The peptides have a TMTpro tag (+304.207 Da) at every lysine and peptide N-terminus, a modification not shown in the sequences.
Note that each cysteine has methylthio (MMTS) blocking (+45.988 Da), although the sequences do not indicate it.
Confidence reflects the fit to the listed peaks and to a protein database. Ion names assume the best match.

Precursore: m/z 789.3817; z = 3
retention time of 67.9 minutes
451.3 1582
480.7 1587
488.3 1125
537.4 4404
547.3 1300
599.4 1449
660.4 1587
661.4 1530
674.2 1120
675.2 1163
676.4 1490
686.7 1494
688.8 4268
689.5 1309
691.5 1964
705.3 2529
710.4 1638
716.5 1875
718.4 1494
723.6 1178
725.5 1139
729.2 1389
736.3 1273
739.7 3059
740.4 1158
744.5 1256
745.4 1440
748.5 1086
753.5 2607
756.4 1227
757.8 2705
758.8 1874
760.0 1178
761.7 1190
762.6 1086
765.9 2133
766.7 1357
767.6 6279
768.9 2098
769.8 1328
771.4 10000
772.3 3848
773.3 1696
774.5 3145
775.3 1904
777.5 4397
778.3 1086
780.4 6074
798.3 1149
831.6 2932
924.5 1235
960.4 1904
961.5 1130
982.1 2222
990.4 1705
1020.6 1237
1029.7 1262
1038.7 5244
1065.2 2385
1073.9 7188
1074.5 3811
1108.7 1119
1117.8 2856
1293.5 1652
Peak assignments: y7+ (705.3); y10+ (990.4); y13+ (1293.5); b3+ (660.4); b6+ (960.4); b10++ (688.8); b13++ (831.6); b15++ (924.5); b16++ (982.1); b17++ (1038.7); b18++ (1073.9); b19++ (1117.8); b17-H2O++ (1029.7); b18-H2O++ (1065.2); b19-H2O++ (1108.7); b7++ or y11-H2O++ (537.4); b6+ isotope (961.5)
Proposed peptides:
#1 NLQDGQISDTGDLGEDIASN - probable
Monoisotopic mass: 2365.1206 Da; Intensity explained: 32%; Source protein: Kinesin-like protein KIF21A (KIF21A, Q7Z4S6); Protein's organism: Homo sapiens

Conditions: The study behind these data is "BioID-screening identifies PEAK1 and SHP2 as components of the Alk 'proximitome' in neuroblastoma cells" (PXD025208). Origin (species): Homo sapiens. Recorded for this sample: strain: neuroblastoma cell line expressing inducible ALK-BirA*; material: cells; extract: streptavidin pull-down of biotinylated proteins. Peptides were generated by digestion with trypsin. Recorded with CID fragmentation (instrument: Orbitrap Fusion Lumos). Expect fragment mass errors of up to 0.5 m/z.